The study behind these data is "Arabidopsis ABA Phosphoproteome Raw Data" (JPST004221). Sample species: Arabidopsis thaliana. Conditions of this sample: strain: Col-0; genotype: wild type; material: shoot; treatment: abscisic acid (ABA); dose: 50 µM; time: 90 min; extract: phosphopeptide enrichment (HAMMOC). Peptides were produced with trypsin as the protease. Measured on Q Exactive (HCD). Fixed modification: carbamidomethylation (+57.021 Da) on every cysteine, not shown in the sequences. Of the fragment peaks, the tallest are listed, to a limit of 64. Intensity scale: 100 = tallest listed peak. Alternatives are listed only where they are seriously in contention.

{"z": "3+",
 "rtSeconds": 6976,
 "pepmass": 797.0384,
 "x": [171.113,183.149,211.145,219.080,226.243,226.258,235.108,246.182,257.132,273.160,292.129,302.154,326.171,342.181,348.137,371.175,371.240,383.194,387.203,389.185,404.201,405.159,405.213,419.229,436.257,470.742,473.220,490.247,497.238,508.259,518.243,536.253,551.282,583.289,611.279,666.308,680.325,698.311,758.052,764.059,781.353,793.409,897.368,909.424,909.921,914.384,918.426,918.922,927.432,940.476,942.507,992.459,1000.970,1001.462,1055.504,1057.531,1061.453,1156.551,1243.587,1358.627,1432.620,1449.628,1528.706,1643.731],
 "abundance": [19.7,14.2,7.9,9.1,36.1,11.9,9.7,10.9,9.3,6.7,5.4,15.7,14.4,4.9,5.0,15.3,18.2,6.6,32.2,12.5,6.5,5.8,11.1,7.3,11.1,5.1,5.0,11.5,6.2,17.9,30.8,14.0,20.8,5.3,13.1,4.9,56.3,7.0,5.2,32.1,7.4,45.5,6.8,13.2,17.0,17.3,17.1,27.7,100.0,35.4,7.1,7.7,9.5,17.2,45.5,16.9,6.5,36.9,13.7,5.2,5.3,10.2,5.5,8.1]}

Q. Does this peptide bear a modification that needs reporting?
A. Yes. Modification entry: oxidation to kynurenine on W19.

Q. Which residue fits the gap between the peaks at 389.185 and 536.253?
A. The distance between the peaks is 147.068, which fits the residue mass of phenylalanine (F), 147.068.

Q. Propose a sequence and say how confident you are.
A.
1. GLMSFPLDGNNSTDFIEDW(kyn)VK - 90%

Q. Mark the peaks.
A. 246.182 y2, 436.257 y3, 551.282 y4, 680.325 y5, 793.409 y6, 940.476 y7, 470.742 y7^2, 1055.504 y8, 1156.551 y9, 1243.587 y10, 1528.706 y13, 1643.731 y14, 927.432 y16^2, 1000.970 y17^2, 171.113 b2, 302.154 b3, 389.185 b4, 536.253 b5, 1449.628 b14, 419.229 y3-NH3, 918.922 y16-NH3^2, 992.459 y17-NH3^2, 371.175 b4-H2O, 518.243 b5-H2O, 508.259 a5, 183.149 internal-PL-CO, 211.145 internal-PL, 219.080 internal-MS, 235.108 internal-SF, 326.171 internal-PLD, 383.194 internal-PLDG, 497.238 internal-PLDGN, 611.279 internal-PLDGNN

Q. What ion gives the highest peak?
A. For m/z 927.432, the assignment is y16^2: the last 16 residues (PLDGNNSTDFIEDWVK), charge 2+.

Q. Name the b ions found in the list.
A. b2, b3, b4, b5 and b14.